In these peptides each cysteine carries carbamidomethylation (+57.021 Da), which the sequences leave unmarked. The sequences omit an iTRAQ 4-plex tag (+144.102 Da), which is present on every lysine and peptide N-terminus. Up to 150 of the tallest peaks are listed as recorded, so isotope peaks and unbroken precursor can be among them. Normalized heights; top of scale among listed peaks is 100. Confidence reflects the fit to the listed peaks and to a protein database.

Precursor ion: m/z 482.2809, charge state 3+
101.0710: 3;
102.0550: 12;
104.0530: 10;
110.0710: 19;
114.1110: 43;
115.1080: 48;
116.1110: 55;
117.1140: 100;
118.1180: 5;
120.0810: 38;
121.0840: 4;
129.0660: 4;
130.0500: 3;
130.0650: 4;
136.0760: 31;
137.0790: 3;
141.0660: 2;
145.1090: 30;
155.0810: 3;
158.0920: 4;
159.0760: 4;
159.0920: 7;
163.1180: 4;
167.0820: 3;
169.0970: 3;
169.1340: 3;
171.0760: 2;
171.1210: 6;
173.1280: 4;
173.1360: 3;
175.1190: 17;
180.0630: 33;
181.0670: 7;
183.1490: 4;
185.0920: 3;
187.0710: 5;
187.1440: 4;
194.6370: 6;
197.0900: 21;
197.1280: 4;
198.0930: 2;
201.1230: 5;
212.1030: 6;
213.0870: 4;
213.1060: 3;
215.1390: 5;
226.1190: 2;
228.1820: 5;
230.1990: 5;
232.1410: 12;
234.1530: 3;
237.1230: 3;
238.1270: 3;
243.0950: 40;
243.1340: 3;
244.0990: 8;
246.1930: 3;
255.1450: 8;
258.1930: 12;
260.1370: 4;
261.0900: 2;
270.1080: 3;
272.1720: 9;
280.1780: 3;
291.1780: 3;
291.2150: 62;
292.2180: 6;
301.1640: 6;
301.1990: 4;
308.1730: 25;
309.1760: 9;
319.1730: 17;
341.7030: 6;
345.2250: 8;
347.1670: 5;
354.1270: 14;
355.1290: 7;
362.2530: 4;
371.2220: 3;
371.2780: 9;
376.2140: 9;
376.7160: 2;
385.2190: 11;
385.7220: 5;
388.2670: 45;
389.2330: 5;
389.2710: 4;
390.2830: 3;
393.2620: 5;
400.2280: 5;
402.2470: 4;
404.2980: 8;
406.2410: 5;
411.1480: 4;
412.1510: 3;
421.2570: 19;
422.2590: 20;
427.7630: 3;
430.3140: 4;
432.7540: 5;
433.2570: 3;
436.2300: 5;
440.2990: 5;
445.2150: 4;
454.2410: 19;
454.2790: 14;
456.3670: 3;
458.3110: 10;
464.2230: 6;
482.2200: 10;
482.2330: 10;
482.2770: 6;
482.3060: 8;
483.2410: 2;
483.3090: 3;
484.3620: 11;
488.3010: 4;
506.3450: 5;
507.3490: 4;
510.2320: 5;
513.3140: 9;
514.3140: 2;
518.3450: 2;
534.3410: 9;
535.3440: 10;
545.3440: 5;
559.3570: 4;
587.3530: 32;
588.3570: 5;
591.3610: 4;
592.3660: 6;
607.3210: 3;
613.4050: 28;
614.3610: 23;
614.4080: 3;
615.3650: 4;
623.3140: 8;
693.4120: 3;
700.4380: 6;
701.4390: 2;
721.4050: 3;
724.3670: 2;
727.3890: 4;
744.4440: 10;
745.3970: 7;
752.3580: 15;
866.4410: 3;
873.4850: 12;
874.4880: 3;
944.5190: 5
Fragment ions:
- y1 +R, 175.1190
- y2 +P, 272.1720
- y3 +Q, 400.2280
- y4 +L, 513.3140
- y5 +T, 614.3610
- y6 +M, 745.3970
- b1 +I, 258.1930
- b2 +S, 345.2250
- b3 +L, 458.3110
- b4 +E, 587.3530
- b5 +I, 700.4380
- y1-NH3, 158.0920
- y2-NH3, 255.1450
- y6-H2O, 727.3890
- b3-H2O, 440.2990
- a1, 230.1990
- a3, 430.3140
- a4, 559.3570
- Q immonium, 101.0710
- E immonium, 102.0550
- M immonium, 104.0530
- intact tag, 145.1090
- tag reporter, 114.1110
- tag reporter, 115.1080
- tag reporter, 116.1110
- tag reporter, 117.1140
- tag reporter+i, 118.1180
- y4+i, 514.3140
- b4+i, 588.3570
- y5+i, 615.3650
- b5+i, 701.4390
Best hit: ISLEIMTLQPR
Probability correct: 99%
Other candidates: none in contention
Molecular formula: C61[13C]3H113N16[15N]O18S
Error: -2.2 ppm
Explained intensity: 34%
Bonds covered: 10 of 10
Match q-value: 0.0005
Measured neutral mass: 1443.821 Da
Residues whose order the peaks leave open: none

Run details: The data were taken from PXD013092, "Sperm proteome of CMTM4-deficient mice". Source species: Mus musculus. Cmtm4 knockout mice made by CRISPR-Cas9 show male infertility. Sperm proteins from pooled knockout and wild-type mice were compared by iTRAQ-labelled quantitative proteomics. Experimental condition: material: sperm; itraq mix: Cmtm4 knockout and wild type. enzyme=trypsin. Instrument = Q Exactive.